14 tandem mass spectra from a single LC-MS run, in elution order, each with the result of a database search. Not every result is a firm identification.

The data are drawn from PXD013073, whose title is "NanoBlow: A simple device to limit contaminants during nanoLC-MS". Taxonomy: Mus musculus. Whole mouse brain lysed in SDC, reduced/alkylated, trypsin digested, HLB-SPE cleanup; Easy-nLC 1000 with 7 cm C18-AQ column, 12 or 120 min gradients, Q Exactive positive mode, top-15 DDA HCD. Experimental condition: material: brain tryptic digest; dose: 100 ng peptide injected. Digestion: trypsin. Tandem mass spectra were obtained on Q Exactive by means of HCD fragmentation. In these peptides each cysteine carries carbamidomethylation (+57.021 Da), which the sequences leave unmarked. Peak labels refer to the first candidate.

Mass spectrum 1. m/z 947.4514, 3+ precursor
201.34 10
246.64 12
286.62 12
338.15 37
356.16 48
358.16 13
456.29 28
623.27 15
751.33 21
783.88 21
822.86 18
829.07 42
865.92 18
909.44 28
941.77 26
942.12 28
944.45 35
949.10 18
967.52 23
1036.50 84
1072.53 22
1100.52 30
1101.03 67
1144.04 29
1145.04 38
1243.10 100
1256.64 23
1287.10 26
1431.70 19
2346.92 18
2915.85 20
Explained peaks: 456.29: y4, 967.52: y10, 783.88: y17 2+, 944.45: y20 2+, 1036.50: y22 2+, 1100.52: y24 2+, 1144.04: y25 2+, 1243.10: y27 2+, 909.44: y30 3+, 356.16: b5, 338.15: b5-H2O, 623.27: b8-H2O, 751.33: b10-H2O, 941.77: precursor-NH3 3+, 1101.03: y24 2+ isotope
Match: GGGPSPTSGAPSPSHHSSSGGSSGPAQAPALR
Assignment confidence: 0.90
Modified residues: none

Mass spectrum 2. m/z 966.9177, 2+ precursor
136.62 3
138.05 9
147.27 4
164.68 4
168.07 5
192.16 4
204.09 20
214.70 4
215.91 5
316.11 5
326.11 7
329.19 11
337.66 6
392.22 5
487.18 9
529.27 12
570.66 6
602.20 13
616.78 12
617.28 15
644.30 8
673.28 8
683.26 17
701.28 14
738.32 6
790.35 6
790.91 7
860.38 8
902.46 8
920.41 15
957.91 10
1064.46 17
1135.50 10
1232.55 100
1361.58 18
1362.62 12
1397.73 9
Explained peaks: 329.19: y3, 529.27: y5, 644.30: y6, 920.41: y8, 1064.46: y10, 1135.50: y11, 1232.55: y12, 616.78: y12 2+, 1361.58: y13, 701.28: b8, 683.26: b8-H2O, 673.28: a8, 957.91: precursor-H2O 2+, 316.11: int. GEE, 617.28: y12 2+ isotope
Match: VDGGGGEEPAGSFEDAEGPR
Assignment confidence: 0.90
Modified residues: none

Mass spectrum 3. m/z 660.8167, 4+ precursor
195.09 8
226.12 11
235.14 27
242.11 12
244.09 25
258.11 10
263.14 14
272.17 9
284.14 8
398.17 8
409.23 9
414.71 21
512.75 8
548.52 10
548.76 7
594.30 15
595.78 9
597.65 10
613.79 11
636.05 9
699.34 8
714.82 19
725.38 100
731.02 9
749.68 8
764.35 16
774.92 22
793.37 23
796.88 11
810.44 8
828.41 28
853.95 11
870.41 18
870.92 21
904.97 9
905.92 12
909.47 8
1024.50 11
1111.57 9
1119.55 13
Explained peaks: 594.30: y5, 828.41: y7, 414.71: y7 2+, 613.79: y10 2+, 714.82: y12 2+, 764.35: y13 2+, 905.92: y15 2+, 749.68: y20 3+, 793.37: y21 3+, 636.05: y22 4+, 263.14: b2, 548.76: b10-NH3 2+, 235.14: a2
Match: VYMGHGGKPWVSDFNHPHYQAGR
Assignment confidence: 0.90
Modified residues: none

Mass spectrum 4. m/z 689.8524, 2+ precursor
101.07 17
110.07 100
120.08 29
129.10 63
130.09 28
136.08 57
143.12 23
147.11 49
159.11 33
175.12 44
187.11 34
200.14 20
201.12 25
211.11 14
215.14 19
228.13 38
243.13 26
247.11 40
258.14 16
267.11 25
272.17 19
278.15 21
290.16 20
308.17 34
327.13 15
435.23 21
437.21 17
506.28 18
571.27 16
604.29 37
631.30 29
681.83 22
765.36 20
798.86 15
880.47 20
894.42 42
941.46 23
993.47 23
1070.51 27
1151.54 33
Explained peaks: 175.12: y1, 272.17: y2, 435.23: y3, 506.28: y4, 765.36: y6, 894.42: y7, 993.47: y8, 1151.54: y10, 228.13: b2, 211.11: b2-NH3, 200.14: a2, 258.14: int. SAV, 136.08: Imm-Y
Match: LNSAVECVAYPR
Assignment confidence: 0.90
Other possibilities: GIHETTFNSIMK via the M+1 peak - 0.05
Different peptides fit this precursor.
Modified residues: only the fixed ones

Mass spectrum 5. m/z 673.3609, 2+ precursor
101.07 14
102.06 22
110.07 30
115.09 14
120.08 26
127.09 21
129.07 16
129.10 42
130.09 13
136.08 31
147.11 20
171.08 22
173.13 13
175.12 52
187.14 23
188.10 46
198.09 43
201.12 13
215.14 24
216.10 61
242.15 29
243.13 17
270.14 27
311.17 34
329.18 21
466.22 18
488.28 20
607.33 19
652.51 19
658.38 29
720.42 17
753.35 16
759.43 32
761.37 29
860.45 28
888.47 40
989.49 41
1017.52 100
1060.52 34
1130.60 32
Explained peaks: 175.12: y1, 488.28: y4, 658.38: y6, 759.43: y7, 888.47: y8, 1017.52: y9, 1130.60: y10, 216.10: b2, 329.18: b3, 607.33: y11-H2O 2+, 198.09: b2-H2O, 311.17: b3-H2O, 188.10: a2, 187.14: int. TI-CO, 215.14: int. TI, 243.13: int. IE, 102.06: Imm-E
Match: NTIEETGILAER
Assignment confidence: 0.90
Modified residues: none

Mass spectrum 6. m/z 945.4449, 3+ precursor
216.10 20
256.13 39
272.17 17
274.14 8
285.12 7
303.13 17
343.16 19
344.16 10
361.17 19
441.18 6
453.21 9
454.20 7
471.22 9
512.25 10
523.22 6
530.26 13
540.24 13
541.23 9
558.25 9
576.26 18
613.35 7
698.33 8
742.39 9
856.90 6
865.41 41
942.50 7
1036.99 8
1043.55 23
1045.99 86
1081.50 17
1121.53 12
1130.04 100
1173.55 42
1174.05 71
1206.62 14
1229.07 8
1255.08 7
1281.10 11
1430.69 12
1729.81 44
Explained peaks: 272.17: y2, 613.35: y5, 742.39: y6, 942.50: y8, 1043.55: y9, 1206.62: y10, 1430.69: y12, 1729.81: y15, 865.41: y15 2+, 1045.99: y18 2+, 1130.04: y20 2+, 1173.55: y21 2+, 1281.10: y23 2+, 274.14: b3, 361.17: b4, 576.26: b6, 856.90: y15-NH3 2+, 1036.99: y18-H2O 2+, 1121.53: y20-NH3 2+, 1229.07: y22-NH3 2+, 256.13: b3-H2O, 343.16: b4-H2O, 471.22: b5-H2O, 558.25: b6-H2O, 216.10: int. SQ, 285.12: int. SQS-H2O, 303.13: int. SQS, 530.26: int. PAPTY, 1174.05: y21 2+ isotope
Match: SSVSQSPAPTYPSDSHYTSLEQNVPR
Assignment confidence: 0.99
Modified residues: none

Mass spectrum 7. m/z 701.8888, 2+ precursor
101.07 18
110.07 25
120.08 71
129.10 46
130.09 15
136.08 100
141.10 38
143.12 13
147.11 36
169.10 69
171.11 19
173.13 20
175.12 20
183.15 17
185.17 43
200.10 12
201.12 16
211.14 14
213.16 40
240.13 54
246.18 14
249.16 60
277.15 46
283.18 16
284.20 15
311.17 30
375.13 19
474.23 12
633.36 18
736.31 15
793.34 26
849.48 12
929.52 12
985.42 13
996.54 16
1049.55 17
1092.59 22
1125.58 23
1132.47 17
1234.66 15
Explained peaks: 147.11: y1, 246.18: y2, 929.52: y8, 1092.59: y9, 1234.66: y11, 169.10: b2, 240.13: b3, 311.17: b4, 474.23: b5, 129.10: y1-H2O, 130.09: y1-NH3, 141.10: a2, 283.18: a4, 101.07: Imm-Q, 136.08: Imm-Y
Match: PAAAYEEALQLVK
Assignment confidence: 0.85
Modified residues: none

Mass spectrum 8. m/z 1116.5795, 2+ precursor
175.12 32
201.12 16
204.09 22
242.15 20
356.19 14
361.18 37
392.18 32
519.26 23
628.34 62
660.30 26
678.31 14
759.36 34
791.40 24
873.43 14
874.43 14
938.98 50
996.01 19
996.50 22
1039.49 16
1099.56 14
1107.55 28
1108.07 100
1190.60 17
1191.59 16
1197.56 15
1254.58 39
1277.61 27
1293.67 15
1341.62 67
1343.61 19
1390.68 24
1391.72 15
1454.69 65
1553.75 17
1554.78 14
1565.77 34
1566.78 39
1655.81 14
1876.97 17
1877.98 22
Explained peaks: 1293.67: y11, 1565.77: y14, 1876.97: y17, 938.98: y17 2+, 996.01: y18 2+, 242.15: b2, 356.19: b3, 201.12: y2-NH3, 1108.07: precursor-NH3 2+, 1566.78: y14 isotope, 1877.98: y17 isotope
Match: QINPTLGSQEDFKDLLQSAK
Assignment confidence: 0.60

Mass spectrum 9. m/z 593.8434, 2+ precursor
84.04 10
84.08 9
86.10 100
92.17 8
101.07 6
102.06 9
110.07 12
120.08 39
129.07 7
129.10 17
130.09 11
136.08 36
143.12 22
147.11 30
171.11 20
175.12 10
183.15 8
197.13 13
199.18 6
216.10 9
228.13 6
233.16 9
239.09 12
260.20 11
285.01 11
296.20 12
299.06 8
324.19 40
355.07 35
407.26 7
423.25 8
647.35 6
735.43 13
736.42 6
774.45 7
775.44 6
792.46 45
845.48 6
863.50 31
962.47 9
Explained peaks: 147.11: y1, 260.20: y2, 407.26: y3, 735.43: y6, 792.46: y7, 863.50: y8, 324.19: b3, 129.10: y1-H2O, 130.09: y1-NH3, 774.45: y7-H2O, 845.48: y8-H2O, 423.25: y8-H2O 2+, 84.04: a1, 197.13: a2, 296.20: a3, 129.07: int. AG, 143.12: int. VA-CO, 171.11: int. VA, 216.10: int. TN, 228.13: int. NL, 84.08: Imm-K-NH3, 86.10: Imm-L/I, 101.07: Imm-Q, 120.08: Imm-F
Match: [-17.0265]-QIVAGTNLFIK
Assignment confidence: 0.99
Modified residues: cyclisation to pyroglutamate on the N-terminus

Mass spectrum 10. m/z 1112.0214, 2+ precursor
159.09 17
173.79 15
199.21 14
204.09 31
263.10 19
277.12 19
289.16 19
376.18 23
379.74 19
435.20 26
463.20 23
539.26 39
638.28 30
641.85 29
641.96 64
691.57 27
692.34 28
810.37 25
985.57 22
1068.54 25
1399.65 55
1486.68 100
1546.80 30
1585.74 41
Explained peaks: 289.16: y2, 539.26: y4, 1068.54: y9, 1399.65: y12, 1486.68: y13, 1585.74: y14, 638.28: b5, 435.20: y3-NH3, 263.10: int. FD, 277.12: int. FE, 376.18: int. FEV
Match: VFDFEVSSEDMATLLSYNR
Assignment confidence: 0.90
Modified residues: none

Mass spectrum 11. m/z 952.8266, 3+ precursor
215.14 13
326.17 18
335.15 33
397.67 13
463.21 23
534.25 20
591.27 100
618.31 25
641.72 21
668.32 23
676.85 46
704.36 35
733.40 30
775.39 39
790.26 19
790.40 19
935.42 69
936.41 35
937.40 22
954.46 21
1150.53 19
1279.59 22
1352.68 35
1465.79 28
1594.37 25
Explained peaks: 335.15: y2, 463.21: y3, 534.25: y4, 591.27: y5, 704.36: y6, 775.39: y7, 935.42: y8, 668.32: b6, 1352.68: b13, 676.85: b13 2+, 1465.79: b14, 733.40: b14 2+, 618.31: b12-H2O 2+, 215.14: int. IT
Match: IVGCTHITAQTAVLIETLCALGAQCR
Assignment confidence: 0.90
Modified residues: only the fixed ones

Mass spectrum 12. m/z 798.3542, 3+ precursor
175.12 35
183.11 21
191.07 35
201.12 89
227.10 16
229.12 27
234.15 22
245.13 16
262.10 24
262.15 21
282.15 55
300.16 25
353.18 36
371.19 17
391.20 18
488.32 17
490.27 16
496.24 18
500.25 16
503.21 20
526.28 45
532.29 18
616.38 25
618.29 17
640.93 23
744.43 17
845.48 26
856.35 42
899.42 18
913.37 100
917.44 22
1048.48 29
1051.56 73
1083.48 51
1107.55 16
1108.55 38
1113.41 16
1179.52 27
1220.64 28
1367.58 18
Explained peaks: 234.15: y2, 496.24: y4, 856.35: y8, 913.37: y9, 1083.48: y11, 503.21: b5, 917.44: b9, 1048.48: b10, 1179.52: b11, 1367.58: b13, 899.42: b9-H2O
Match: TGQTDPFLGMMMGLGGGMDFDSK
Assignment confidence: 0.90
Modified residues: none

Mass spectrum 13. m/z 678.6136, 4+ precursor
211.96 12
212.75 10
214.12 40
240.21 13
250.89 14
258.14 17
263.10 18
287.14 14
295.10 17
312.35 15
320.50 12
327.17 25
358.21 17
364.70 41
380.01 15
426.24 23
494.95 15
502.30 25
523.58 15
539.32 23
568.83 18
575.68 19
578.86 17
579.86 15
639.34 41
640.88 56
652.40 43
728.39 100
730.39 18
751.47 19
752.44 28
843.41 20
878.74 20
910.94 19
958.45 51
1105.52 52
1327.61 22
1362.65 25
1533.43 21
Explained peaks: 502.30: y4, 728.39: y6, 364.70: y6 2+, 843.41: y7, 958.45: y8, 1105.52: y9, 1362.65: y12, 214.12: b3, 639.34: b8, 752.44: b9, 258.14: y2-NH3, 263.10: int. FD, 287.14: int. TAN, 327.17: int. APGT, 426.24: int. PGTAV, 539.32: int. PGTAVL
Match: AAAPGTAVLLVTANVGSLFDDPENLQK
Assignment confidence: 0.90
Modified residues: none

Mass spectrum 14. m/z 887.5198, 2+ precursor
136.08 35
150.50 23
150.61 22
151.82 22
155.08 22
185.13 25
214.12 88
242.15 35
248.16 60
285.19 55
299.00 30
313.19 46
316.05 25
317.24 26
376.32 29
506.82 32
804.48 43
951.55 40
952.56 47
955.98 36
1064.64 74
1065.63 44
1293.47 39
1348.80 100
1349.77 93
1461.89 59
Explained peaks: 248.16: y2, 804.48: y8, 951.55: y9, 1064.64: y10, 1348.80: y13, 1461.89: y14, 214.12: b3, 313.19: b4, 952.56: b10-H2O, 285.19: a4, 242.15: int. AAV
Match: AAAVLGNLIFGSLVSITK
Assignment confidence: 0.90
Modified residues: none